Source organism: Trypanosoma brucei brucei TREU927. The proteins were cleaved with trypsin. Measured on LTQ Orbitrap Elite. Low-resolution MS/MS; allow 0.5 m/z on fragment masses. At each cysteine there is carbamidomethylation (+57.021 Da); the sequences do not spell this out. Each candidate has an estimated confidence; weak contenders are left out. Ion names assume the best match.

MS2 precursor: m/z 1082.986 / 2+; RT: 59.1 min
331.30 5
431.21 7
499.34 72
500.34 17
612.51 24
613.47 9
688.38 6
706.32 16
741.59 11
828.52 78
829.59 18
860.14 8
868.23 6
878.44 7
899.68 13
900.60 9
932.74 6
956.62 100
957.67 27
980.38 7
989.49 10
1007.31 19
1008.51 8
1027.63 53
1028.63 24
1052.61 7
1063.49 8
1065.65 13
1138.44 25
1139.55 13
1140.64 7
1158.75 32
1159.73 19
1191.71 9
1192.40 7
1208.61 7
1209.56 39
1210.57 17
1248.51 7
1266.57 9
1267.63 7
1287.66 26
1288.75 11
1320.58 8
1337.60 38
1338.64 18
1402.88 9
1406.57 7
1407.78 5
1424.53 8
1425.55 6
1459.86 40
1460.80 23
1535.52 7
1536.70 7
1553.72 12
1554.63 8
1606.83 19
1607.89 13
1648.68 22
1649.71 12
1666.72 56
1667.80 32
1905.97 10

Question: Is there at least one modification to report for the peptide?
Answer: No, there is none to report.

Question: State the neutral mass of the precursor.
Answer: 2163.957 Da, where the mass equals 2 times (m/z − 1.00728).

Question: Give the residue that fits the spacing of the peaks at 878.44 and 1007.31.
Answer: The residue mass of glutamate (E) is 129.04, which matches the gap of 128.87.

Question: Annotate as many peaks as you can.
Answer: 331.30: y(3) | 499.34: y(5) | 612.51: y(6) | 741.59: y(7) | 828.52: y(8) | 899.68: y(9) | 956.62: y(10) | 1027.63: y(11) | 1158.75: y(12) | 1287.66: y(13) | 1402.88: y(14) | 1459.86: y(15) | 1606.83: y(16) | 868.23: y(17)++ | 932.74: y(18)++ | 431.21: b(4) | 706.32: b(6) | 878.44: b(8) | 1007.31: b(9) | 1138.44: b(10) | 1209.56: b(11) | 1266.57: b(12) | 1337.60: b(13) | 1424.53: b(14) | 1553.72: b(15) | 1666.72: b(16) | 1905.97: b(19) | 688.38: b(6)-H2O | 989.49: b(9)-H2O | 1192.40: b(11)-NH3 | 1248.51: b(12)-H2O | 1320.58: b(13)-NH3 | 1406.57: b(14)-H2O | 1535.52: b(15)-H2O | 1648.68: b(16)-H2O | 500.34: y(5) iso1 | 613.47: y(6) iso1 | 829.59: y(8) iso1 | 900.60: y(9) iso1 | 957.67: y(10) iso1 | 1028.63: y(11) iso1 | 1139.55: b(10) iso1 | 1159.73: y(12) iso1 | 1210.57: b(11) iso1 | 1267.63: b(12) iso1 | 1288.75: y(13) iso1 | 1338.64: b(13) iso1 | 1425.55: b(14) iso1 | 1460.80: y(15) iso1 | 1554.63: b(15) iso1 | 1607.89: y(16) iso1 | 1667.80: b(16) iso1

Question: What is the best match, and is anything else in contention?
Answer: DADEQFGDEMAGASELPAALK
Conf.: near certain, 99%

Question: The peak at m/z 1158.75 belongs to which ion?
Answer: You are looking at y(12) at m/z 1158.75, which corresponds to the last 12 residues (MAGASELPAALK), charge 1+.

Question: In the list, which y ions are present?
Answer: y3, y5, y6, y7, y8, y9, y10, y11, y12, y13, y14, y15, y16, y17 and y18.

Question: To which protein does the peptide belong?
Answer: RanBP2-type domain-containing protein (Tb10.70.1110, Q38B21), residues 196 to 216.

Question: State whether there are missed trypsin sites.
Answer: None present.